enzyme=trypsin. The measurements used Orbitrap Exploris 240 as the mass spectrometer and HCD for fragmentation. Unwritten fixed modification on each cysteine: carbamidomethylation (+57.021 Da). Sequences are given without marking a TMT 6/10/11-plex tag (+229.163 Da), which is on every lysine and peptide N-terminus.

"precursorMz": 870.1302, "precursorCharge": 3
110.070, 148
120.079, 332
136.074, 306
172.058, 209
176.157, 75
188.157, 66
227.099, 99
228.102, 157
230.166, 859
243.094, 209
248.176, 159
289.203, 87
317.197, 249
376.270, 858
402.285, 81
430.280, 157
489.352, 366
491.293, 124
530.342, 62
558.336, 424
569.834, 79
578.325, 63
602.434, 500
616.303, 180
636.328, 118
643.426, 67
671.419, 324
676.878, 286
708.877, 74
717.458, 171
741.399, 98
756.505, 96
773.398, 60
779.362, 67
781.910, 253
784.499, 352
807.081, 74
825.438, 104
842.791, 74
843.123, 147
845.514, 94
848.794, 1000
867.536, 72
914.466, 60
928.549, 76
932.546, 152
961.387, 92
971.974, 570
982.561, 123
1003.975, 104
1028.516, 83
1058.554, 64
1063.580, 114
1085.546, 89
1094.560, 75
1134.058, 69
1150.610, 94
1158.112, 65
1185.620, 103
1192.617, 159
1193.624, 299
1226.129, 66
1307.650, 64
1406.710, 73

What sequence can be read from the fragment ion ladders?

The precursor appears at m/z 870.1302 with charge 3+; its neutral mass is 2607.369 Da.

y series (read from the C-terminus; start 19.018, water plus a proton):
y1 376.270: +357.252 = K(+229.16)
y2 489.352: +113.082 = L/I
y3 602.434: +113.082 = L/I
y4 717.458: +115.024 = D
y5 845.514: +128.056 = Q
y6 932.546: +87.032 = S
y7 1063.580: +131.034 = M
y8 1192.617: +129.037 = E
y9 1307.650: +115.033 = D
y10 1406.710: +99.060 = V
The gap from the last y ion to the whole peptide (MH+) is 1201.67, which corresponds to unidentified residues

b series from the N-terminal end, starting value H+ (1.007):
b1 317.197: +316.190 = S with the terminal +229.16
b2 430.280: +113.083 = L/I
b3 558.336: +128.056 = Q
b4 671.419: +113.083 = L/I
b5 784.499: +113.080 = L/I

Joining the ladders at b 784.499 and y 1406.710: 418.17 = unidentified residues

Together the steps give SLQLL{418.17}VDEMSQDLLK, with each open stretch written as its mass. L stands for leucine or isoleucine, which have the same mass.

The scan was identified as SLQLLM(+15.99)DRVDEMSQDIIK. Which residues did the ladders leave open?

The gap of 418.17 is M(+15.99)DR, calculated 418.163.
The peptide's calculated mass is 2607.402 Da.

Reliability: 99%
Peaks accounted for: 230.17 -> whole tag, 289.20 -> a1, 317.20 -> b1, 376.27 -> y1, 402.29 -> a2, 430.28 -> b2, 489.35 -> y2, 530.34 -> a3, 558.34 -> b3, 602.43 -> y3, 643.43 -> a4, 671.42 -> b4, 708.88 -> b10++, 717.46 -> y4, 756.51 -> a5, 773.40 -> b11++, 781.91 -> y11++, 784.50 -> b5, 845.51 -> y5, 848.79 -> precursor-CH4SO+++, 867.54 -> b6-CH4SO, 932.55 -> y6, 982.56 -> b7-CH4SO, 1003.98 -> b15++, 1063.58 -> y7, 1185.62 -> b8-NH3, 1192.62 -> y8, 1307.65 -> y9, 1406.71 -> y10